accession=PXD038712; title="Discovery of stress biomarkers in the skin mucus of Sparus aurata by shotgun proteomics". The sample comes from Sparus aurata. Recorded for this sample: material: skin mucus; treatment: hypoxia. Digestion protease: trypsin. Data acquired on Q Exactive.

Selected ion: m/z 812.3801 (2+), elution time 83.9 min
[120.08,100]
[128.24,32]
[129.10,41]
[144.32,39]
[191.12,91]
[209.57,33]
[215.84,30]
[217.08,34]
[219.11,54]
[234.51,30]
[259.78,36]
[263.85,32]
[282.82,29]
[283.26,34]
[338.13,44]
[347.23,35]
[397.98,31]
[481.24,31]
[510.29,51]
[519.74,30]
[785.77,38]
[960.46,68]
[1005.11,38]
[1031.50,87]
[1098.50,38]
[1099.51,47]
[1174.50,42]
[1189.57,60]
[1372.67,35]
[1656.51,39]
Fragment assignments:
347.23	y3+ +SLK
510.29	y4+ +Y
960.46	y8+
1031.50	y9+ +A
1189.57	y11+ +GT
219.11	b2+ +AF
129.10	y1-H2O+
191.12	a2+
217.08	int(SE)
120.08	immonium F
Candidate sequences:
* AFSEGTASTFDYSLK 90%
Bond coverage: 6 of 14; Neutral mass: 1622.746 Da; Order not shown by the fragments: A1-F2, S3-E4, G5-T6, S8-D11, S13-K15